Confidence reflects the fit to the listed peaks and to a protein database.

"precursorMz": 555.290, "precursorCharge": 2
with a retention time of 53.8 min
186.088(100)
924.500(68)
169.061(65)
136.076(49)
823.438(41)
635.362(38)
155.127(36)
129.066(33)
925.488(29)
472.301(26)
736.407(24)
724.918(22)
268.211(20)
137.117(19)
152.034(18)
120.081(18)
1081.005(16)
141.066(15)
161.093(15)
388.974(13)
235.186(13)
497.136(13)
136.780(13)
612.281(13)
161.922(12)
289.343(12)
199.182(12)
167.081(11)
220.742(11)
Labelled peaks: [(155.127, "y1 +K[Label:13C(6)15N(2)]"), (268.211, "y2 +L"), (472.301, "y4 +GF"), (635.362, "y5 +Y"), (736.407, "y6 +T"), (823.438, "y7 +S"), (924.500, "y8 +T"), (186.088, "b2 +GQ"), (137.117, "y1-18"), (169.061, "b2-17"), (120.081, "imm F"), (136.076, "imm Y")]
Proposed peptide: GQTSTYGFLK[Label:13C(6)15N(2)] (confidence 0.99)
PTMs: a heavy SILAC label on K10; Calculated monoisotopic mass: 1108.5644 Da; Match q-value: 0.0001; Protein: RNA-binding protein 15 (RBM15, Q96T37); Protein positions: 411-420; Protein's organism: Homo sapiens; Measured neutral mass: 1108.565 Da; Residues the ladder does not order: G1-Q2, G7-F8

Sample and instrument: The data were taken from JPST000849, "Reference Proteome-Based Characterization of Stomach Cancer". This sample is of Homo sapiens origin. Sample conditions: strain: MKN-45; material: cells; health: stomach cancer; fraction: fraction 7. Protein digestion was performed with trypsin. Note that the data were acquired on Q Exactive with HCD fragmentation.